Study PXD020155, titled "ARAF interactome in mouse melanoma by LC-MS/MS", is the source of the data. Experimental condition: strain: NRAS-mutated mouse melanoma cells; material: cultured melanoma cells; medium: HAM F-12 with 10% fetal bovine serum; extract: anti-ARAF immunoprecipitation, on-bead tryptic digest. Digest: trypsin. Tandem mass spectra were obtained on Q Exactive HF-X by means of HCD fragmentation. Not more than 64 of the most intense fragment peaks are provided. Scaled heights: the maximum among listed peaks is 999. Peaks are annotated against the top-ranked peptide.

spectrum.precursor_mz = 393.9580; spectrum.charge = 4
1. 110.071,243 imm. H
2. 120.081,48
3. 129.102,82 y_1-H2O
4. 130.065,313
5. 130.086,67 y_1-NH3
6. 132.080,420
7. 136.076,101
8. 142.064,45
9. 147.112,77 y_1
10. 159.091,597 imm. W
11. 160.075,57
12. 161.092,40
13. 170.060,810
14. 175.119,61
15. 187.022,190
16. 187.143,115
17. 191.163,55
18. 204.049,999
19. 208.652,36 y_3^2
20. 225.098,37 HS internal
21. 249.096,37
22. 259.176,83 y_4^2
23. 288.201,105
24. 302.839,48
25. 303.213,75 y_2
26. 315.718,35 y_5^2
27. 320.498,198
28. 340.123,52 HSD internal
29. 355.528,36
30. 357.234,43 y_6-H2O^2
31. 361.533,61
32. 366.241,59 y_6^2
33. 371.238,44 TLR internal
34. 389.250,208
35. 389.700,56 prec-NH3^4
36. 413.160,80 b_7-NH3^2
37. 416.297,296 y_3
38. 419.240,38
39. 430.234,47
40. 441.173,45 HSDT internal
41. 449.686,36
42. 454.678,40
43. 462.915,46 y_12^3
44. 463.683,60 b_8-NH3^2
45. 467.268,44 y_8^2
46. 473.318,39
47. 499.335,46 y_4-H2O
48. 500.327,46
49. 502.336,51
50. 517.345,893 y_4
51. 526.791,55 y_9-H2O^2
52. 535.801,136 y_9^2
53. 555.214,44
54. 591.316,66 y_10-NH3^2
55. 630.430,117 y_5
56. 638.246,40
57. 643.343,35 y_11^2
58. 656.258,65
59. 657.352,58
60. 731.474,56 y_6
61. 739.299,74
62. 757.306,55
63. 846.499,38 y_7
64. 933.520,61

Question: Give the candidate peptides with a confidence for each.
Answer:
#1 WTSQHSDTLTLRK (confidence 0.99)

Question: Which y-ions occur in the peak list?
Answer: y1, y2, y3, y4, y5, y6, y7, y8, y9, y11 and y12.